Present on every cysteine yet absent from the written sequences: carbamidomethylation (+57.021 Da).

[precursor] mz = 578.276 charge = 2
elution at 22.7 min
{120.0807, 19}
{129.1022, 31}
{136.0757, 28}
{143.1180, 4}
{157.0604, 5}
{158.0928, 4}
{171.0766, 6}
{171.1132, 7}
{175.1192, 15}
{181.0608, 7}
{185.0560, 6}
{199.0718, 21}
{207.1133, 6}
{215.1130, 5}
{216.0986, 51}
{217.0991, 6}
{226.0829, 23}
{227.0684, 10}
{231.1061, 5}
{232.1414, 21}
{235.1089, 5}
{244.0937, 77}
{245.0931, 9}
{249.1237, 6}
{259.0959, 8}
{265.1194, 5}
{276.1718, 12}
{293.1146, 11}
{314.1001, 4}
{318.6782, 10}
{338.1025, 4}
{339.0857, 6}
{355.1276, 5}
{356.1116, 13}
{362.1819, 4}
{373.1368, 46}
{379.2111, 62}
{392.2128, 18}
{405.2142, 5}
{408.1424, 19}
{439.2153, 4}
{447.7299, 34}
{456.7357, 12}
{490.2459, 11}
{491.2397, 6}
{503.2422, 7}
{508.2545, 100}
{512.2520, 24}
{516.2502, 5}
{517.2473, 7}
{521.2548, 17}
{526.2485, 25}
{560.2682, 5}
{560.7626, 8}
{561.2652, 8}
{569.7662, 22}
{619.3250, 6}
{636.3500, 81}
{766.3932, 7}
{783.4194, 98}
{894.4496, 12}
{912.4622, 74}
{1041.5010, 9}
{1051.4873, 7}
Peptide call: NEEFKEFGR (very strong)
Modifications: none
Formula: C51H74N14O17
Theoretical neutral mass: 1154.5356 Da
Bonds covered: 8 of 8
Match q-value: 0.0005
Species: Fusobacterium nucleatum
Peaks accounted for: 120.0807 = imm. F | 158.0928 = y_1-NH3 | 175.1192 = y_1 | 215.1130 = y_2-NH3 | 216.0986 = a_2 | 226.0829 = b_2-H2O | 227.0684 = b_2-NH3 | 232.1414 = y_2 | 244.0937 = b_2 | 259.0959 = EE internal | 276.1718 = FK internal | 318.6782 = y_5^2 | 355.1276 = b_3-H2O | 356.1116 = b_3-NH3 | 362.1819 = y_3-NH3 | 373.1368 = b_3 | 379.2111 = y_3 | 392.2128 = y_6^2 | 405.2142 = EFK internal | 447.7299 = y_7-H2O^2 | 456.7357 = y_7^2 | 490.2459 = y_4-H2O | 508.2545 = y_4 | 512.2520 = y_8-H2O^2 | 521.2548 = y_8^2 | 569.7662 = precursor-NH3^2 | 619.3250 = y_5-NH3 | 636.3500 = y_5 | 766.3932 = y_6-NH3 | 783.4194 = y_6 | 894.4496 = y_7-H2O | 912.4622 = y_7 | 1041.5010 = y_8

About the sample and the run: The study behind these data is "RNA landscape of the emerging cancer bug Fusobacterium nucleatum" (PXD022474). Taxonomy: Fusobacterium nucleatum subsp. nucleatum ATCC 23726. Sample conditions: strain: ATCC 23726. Digest: trypsin. Which instrument and fragmentation? Orbitrap Fusion and HCD.